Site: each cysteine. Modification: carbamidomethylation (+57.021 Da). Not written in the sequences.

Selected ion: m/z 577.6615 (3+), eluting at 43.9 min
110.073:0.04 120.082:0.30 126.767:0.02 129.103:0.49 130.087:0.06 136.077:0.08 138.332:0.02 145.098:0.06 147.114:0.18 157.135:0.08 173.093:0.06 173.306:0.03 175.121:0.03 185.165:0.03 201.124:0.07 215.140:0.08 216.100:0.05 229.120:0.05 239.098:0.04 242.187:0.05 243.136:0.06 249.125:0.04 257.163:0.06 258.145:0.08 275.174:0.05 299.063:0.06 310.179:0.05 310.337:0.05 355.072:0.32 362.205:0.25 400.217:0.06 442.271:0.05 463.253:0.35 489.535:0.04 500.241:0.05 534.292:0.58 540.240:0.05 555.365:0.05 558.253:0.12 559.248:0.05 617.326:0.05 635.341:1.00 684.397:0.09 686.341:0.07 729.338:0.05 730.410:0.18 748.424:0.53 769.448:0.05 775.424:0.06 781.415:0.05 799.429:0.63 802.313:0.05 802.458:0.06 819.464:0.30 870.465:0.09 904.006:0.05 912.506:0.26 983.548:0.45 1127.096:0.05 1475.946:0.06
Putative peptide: LKLEAEDIALTATSQK [very strong]
Precursor error: +9.5 ppm | Share of listed intensity explained: 74% | Cleavages seen: 11 of 15 | Source protein: Gamma-parvin (PARVG, Q9HBI0) | Location: 88-103 | Observed mass: 1729.963 Da
Annotated peaks: 635.341 is y6; 799.429 is b7; 534.292 is y5; 748.424 is y7; 129.103 is y1-H2O; 983.548 is b9; 463.253 is y4; 819.464 is y8; 912.506 is b8; 362.205 is y3; 730.410 is y7-H2O; 147.114 is y1; 684.397 is b6; 215.140 is int(LT); 258.145 is y2-NH3; 201.124 is int(DI-CO); 243.136 is int(LE); 257.163 is y2-H2O; 130.087 is y1-NH3; 173.093 is y3-NH3^2+; 400.217 is b7^2+; 617.326 is y6-H2O; 216.100 is int(SQ); 442.271 is int(KLEA); 242.187 is b2; 275.174 is y2; 781.415 is b7-H2O; 229.120 is int(DI)

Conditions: Sample: Homo sapiens. The peptide ions were fragmented by HCD.